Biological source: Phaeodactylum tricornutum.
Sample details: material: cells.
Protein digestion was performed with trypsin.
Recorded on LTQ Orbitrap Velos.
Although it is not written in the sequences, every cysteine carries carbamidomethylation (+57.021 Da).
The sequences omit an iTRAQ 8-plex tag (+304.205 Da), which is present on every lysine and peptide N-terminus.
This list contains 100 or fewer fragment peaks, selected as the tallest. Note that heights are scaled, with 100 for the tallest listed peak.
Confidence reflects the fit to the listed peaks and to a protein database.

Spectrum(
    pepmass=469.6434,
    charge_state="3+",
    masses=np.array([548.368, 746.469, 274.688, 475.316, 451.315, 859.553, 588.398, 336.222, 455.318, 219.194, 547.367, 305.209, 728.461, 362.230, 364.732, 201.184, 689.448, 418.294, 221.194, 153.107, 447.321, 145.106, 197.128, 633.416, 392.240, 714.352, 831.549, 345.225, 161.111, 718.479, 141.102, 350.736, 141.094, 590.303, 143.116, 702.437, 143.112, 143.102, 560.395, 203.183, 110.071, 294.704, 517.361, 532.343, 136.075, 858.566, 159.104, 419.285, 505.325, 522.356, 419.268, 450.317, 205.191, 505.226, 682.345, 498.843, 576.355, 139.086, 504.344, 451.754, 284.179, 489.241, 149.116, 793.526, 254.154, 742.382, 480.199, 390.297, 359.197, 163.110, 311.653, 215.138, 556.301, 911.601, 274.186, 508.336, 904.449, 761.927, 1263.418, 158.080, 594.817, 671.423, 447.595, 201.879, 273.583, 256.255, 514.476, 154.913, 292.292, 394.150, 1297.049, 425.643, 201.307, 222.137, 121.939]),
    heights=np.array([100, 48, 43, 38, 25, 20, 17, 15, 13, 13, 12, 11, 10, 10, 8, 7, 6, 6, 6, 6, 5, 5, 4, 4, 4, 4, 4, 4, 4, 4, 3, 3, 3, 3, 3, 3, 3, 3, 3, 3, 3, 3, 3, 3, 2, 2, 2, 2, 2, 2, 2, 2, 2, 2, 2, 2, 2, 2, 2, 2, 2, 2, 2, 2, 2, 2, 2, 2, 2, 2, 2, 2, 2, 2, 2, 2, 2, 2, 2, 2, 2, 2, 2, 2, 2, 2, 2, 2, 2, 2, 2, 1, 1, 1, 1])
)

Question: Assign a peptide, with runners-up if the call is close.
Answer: GLLTGLPK (0.99)

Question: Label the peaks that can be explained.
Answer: y1 = 451.315, y2 = 548.368, y2^2 = 274.688, y4 = 718.479, b1 = 362.230, b2 = 475.316, b3 = 588.398, b4 = 689.448, b5 = 746.469, b6 = 859.553, b5-H2O = 728.461, a2 = 447.321, internal LT-H2O = 197.128, internal LT = 215.138, whole tag = 305.209